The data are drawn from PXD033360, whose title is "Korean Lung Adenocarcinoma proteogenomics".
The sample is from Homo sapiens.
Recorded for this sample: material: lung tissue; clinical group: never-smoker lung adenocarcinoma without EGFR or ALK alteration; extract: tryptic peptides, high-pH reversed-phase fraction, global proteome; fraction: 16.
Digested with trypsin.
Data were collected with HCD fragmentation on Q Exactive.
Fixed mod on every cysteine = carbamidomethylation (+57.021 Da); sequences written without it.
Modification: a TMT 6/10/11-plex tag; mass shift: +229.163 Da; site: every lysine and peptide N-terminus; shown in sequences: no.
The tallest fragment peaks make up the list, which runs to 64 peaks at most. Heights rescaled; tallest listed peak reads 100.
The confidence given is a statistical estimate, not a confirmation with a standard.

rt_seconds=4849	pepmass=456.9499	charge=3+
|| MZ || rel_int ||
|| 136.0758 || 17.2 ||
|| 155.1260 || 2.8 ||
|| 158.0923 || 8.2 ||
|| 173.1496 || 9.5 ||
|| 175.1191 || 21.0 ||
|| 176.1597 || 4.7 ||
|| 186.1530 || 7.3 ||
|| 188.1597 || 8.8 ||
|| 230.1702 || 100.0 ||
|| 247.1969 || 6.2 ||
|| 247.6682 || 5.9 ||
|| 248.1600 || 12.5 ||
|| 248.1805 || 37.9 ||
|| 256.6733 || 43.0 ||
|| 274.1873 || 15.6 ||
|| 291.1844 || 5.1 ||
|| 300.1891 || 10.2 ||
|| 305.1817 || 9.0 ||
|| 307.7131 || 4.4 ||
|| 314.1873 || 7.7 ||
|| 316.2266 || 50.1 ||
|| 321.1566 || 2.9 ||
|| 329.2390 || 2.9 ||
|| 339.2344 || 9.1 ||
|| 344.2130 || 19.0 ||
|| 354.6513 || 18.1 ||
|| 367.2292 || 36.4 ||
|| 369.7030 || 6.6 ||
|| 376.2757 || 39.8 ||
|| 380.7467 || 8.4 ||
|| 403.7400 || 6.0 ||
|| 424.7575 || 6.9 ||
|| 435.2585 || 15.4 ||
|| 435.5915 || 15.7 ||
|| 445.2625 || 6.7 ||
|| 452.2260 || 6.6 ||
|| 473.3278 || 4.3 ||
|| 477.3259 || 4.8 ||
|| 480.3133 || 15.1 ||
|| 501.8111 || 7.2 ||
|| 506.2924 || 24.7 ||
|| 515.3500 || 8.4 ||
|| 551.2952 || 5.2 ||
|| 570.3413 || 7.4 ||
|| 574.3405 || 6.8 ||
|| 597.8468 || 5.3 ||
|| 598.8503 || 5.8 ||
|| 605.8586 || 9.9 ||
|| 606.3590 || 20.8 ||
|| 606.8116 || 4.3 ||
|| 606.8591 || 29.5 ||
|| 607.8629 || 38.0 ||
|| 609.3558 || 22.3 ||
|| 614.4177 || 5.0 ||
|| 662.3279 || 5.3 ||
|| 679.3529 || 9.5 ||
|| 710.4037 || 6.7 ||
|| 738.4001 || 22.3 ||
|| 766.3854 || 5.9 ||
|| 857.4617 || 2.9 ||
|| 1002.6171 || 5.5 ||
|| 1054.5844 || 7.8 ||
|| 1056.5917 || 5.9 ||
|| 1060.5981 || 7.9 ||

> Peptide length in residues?
7 amino acid residues.

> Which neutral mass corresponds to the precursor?
Computed: 1367.828 Da. Method: (m/z − 1.00728) × 3.

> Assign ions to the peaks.
376.2757 is y1 | 316.2266 is y3²⁺ | 380.7467 is y4²⁺ | 1002.6171 is y6 | 501.8111 is y6²⁺ | 367.2292 is b1 | 480.3133 is b2 | 609.3558 is b3 | 305.1817 is b3²⁺ | 738.4001 is b4 | 369.7030 is b4²⁺ | 515.3500 is y2-NH3 | 614.4177 is y3-NH3 | 307.7131 is y3-NH3²⁺ | 339.2344 is a1 | 710.4037 is a4 | 230.1702 is intact tag

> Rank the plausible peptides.
HIEEVRK - confident

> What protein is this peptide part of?
Stathmin (STMN1, P16949), residues 129 to 135.

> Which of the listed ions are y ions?
y1, y3, y4 and y6.

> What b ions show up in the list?
b1, b2, b3 and b4.

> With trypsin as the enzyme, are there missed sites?
1 altogether: after R6.